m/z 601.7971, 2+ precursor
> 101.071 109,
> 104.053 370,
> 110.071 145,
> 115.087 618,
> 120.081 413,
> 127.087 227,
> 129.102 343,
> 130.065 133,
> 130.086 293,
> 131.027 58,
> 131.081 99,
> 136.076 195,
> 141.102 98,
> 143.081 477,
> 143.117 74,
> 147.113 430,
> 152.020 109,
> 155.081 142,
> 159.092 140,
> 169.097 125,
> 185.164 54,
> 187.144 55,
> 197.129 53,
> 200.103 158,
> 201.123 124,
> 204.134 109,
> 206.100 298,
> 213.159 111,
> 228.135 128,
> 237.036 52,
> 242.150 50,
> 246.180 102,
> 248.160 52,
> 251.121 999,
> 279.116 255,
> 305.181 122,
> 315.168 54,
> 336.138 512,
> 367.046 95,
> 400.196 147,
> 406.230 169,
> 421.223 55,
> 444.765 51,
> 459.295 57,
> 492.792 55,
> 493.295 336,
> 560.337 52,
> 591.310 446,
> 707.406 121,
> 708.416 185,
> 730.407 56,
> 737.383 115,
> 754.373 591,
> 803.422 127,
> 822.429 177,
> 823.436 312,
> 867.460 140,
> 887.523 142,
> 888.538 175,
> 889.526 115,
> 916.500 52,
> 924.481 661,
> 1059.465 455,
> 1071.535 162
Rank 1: MFGLYGQTTGK (confidence 99%)
PTMs: none; Chemical formula: C54H83N13O16S; Theoretical neutral mass: 1201.5801 Da; Mass error: -0.4 ppm; Matched intensity: 48%; From protein: Small COPII coat GTPase SAR1B (SAR1B, Q9Y6B6); Location: 150-160; Organism: Homo sapiens; Precursor neutral mass: 1201.580 Da; Order not shown by the fragments: M1-F2, G6-Q7
Identified fragments: 251.121 a2, 924.481 y9, 754.373 y7, 336.138 b3, 591.310 y6, 147.113 y1, 120.081 imm(F), 104.053 imm(M), 129.102 y1-18, 130.086 y1-17, 279.116 b2, 136.076 imm(Y), 406.230 y4, 867.460 y8, 305.181 y3, 101.071 imm(Q), 204.134 y2

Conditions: Sampled organism(s): Homo sapiens. The sample: method: Q Exactive, LC-MS/MS. Precursor fragmentation: HCD.